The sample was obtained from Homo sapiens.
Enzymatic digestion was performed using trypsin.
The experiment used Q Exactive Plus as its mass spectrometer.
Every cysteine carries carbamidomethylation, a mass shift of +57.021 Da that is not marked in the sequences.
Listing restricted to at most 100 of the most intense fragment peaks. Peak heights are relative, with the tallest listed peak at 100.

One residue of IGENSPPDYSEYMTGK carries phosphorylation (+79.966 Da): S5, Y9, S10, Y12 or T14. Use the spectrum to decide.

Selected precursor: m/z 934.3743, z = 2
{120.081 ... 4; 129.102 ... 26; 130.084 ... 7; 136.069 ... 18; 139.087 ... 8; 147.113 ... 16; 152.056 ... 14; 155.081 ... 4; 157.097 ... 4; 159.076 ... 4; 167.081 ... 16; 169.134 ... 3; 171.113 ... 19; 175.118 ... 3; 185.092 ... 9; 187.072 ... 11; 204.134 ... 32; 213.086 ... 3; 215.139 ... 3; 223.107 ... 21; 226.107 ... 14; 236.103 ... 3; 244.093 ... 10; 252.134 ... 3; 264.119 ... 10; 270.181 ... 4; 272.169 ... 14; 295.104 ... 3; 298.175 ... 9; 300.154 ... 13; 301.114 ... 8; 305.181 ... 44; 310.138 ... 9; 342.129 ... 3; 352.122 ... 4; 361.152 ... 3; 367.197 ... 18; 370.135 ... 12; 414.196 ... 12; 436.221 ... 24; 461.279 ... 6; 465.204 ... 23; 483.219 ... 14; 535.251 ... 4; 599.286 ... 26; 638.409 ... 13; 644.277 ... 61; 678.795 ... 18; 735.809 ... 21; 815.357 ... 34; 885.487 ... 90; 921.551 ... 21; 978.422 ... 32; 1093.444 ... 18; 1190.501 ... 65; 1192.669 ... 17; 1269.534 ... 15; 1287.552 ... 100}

The modification resides on S5; written in full, IGENS[Phospho]PPDYSEYMTGK. Compatible with y11^2 at 644.277, y10 at 1190.501 and y11 at 1287.552: S5. Not compatible: Y9. y11^2 at 644.277, y10 at 1190.501 and y11 at 1287.552 can be matched with the modification on S5, but not with it on S10. Fits S5, not Y12: y11^2 at 644.277, y10 at 1190.501 and y11 at 1287.552.

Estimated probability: 0.99
Labelled peaks: 147.113 y1; 204.134 y2; 305.181 y3; 436.221 y4; 599.286 y5; 815.357 y7; 978.422 y8; 1093.444 y9; 1190.501 y10; 1287.552 y11; 644.277 y11^2; 171.113 b2; 300.154 b3; 414.196 b4; 129.102 y1-H2O; 130.084 y1-NH3; 1269.534 y11-H2O; 678.795 y12-H3PO4^2; 735.809 y13-H3PO4^2; 483.219 b5-H3PO4; 159.076 TG internal; 185.092 PD-CO internal; 187.072 GE internal; 213.086 PD internal; 244.093 EN internal; 301.114 GEN internal; 310.138 PPD internal